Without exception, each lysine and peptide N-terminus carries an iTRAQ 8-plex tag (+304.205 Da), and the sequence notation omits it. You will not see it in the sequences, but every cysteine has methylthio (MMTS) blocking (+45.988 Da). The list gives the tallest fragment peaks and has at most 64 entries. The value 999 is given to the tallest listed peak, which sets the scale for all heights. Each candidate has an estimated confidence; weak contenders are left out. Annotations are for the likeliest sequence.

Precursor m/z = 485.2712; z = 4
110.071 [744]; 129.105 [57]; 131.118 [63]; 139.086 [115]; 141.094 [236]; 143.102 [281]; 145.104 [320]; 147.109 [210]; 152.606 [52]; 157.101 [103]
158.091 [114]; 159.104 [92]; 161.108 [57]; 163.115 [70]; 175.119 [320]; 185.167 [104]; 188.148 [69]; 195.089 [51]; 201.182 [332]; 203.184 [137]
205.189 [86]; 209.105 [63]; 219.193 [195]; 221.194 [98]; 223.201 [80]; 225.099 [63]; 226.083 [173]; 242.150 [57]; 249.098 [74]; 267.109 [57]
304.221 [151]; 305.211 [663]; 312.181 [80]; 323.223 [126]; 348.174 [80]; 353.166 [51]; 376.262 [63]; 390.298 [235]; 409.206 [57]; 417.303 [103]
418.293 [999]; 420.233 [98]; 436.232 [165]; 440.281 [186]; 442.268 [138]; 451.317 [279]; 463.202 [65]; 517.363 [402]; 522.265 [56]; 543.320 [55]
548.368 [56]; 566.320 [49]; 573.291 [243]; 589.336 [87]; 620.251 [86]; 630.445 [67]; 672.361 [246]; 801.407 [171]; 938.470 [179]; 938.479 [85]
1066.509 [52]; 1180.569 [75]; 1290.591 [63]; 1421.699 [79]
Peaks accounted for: 175.119 -> y1+ +R, 312.181 -> y2+ +H, 573.291 -> y4+ +FN, 672.361 -> y5+ +V, 801.407 -> y6+ +E, 938.470 -> y7+ +H, 1066.509 -> y9+ +GA, 1180.569 -> y10+ +N, 1421.699 -> y12+ +LQ, 418.293 -> b1+ +I, 517.363 -> b2+ +V, 630.445 -> b3+ +L, 158.091 -> y1-NH3+, 1290.591 -> y11-H2O+, 390.298 -> a1+, 209.105 -> int AH, 242.150 -> int LQ, 249.098 -> int HE-H2O, 267.109 -> int HE, 110.071 -> imm. H, 305.211 -> intact tag
Leading candidate: IVLQNGAHEVFNHR 99%
Formula: C79[13C]7H136N27[15N]O23 | Monoisotopic mass: 1937.0538 Da | Share of listed intensity explained: 50% | Bond coverage: 11 of 13 | Species: Homo sapiens | Precursor neutral mass: 1937.056 Da

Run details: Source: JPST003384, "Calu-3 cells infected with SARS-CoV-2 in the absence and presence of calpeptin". Species sampled: Homo sapiens. The study examines how the proteome of the human lung adenocarcinoma cell line Calu-3 changes on SARS-CoV-2 infection. Infection was done with and without calpeptin, a cysteine protease inhibitor that acts on the viral protease Mpro and on host cathepsin L and calpain. Each sample was fractionated, apparently by cation exchange, and the fractions were analysed by LC-MS/MS. The sample: strain: Calu-3; material: cells. Digest: trypsin. Acquisition instrument: TripleTOF 5600.